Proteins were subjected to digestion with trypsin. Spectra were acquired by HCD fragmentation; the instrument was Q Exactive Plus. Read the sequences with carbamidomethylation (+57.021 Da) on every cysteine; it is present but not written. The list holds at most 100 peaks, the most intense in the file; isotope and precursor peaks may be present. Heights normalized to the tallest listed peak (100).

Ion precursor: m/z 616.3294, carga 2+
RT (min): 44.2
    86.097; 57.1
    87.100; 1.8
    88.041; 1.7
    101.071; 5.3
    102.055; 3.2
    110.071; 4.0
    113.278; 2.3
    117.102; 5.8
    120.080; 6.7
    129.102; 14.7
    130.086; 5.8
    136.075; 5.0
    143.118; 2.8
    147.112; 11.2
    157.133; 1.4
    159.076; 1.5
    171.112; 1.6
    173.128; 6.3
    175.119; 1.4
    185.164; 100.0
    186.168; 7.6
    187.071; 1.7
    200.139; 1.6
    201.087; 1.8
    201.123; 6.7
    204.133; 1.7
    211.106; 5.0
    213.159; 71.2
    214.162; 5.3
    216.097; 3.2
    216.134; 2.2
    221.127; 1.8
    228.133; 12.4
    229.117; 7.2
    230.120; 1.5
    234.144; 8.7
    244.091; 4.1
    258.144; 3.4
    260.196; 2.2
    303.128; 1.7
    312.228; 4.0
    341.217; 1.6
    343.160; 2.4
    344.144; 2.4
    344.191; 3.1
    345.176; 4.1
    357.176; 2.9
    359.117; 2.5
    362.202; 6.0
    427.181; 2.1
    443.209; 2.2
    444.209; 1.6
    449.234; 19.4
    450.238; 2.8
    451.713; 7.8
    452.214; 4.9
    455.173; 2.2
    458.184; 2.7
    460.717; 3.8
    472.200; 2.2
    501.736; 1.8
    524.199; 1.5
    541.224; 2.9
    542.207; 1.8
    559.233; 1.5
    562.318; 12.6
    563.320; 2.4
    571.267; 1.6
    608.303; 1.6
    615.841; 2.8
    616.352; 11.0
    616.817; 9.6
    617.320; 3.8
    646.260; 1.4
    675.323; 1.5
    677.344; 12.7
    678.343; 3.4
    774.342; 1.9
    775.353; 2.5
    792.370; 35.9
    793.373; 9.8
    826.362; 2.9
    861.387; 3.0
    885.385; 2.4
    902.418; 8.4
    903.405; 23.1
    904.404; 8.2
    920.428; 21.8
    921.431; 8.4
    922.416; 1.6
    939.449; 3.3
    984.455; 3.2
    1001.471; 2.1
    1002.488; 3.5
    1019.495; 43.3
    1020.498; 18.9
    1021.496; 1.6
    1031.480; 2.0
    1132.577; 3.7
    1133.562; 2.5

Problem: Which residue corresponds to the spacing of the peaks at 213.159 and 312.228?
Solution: The gap amounts to 99.069; the matching residue is valine (V) at residue mass 99.068.

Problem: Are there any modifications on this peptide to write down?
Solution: Negative.

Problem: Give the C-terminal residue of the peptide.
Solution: K, lysine.

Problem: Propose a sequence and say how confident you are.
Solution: VIVQDDLSQSK (prob. 0.99)

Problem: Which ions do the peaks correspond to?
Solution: 147.112 [y1]; 234.144 [y2]; 362.202 [y3]; 449.234 [y4]; 562.318 [y5]; 677.344 [y6]; 792.370 [y7]; 920.428 [y8]; 460.717 [y8++]; 1019.495 [y9]; 1132.577 [y10]; 213.159 [b2]; 312.228 [b3]; 129.102 [y1-H2O]; 130.086 [y1-NH3]; 216.134 [y2-H2O]; 344.191 [y3-H2O]; 345.176 [y3-NH3]; 902.418 [y8-H2O]; 903.405 [y8-NH3]; 451.713 [y8-H2O++]; 501.736 [y9-NH3++]; 185.164 [a2]; 173.128 [int(LS-CO)]; 200.139 [int(VQ-CO)]; 201.123 [int(LS)]; 216.097 [int(SQ)]; 228.133 [int(VQ)]; 229.117 [int(DL)]; 244.091 [int(QD)]; 303.128 [int(SQS)]; 341.217 [int(IVQ)]; 343.160 [int(VQD)]; 344.144 [int(DDL)]; 359.117 [int(QDD)]; 444.209 [int(DLSQ)]; 458.184 [int(VQDD)]; 472.200 [int(QDDL)]; 86.097 [imm L/I]; 101.071 [imm Q]; 87.100 [imm L/I isotope]; 186.168 [a2 isotope]; 214.162 [b2 isotope]; 230.120 [int(DL) isotope]; 450.238 [y4 isotope]; 452.214 [y8-H2O++ isotope]; 563.320 [y5 isotope]; 678.343 [y6 isotope]; 793.373 [y7 isotope]; 904.404 [y8-NH3 isotope]; 921.431 [y8 isotope]; 1020.498 [y9 isotope]; 1021.496 [y9 2nd isotope]

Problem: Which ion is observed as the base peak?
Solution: The peak at m/z 185.164 is assigned to a2, which represents the first 2 residues (VI), charge 1+, minus CO.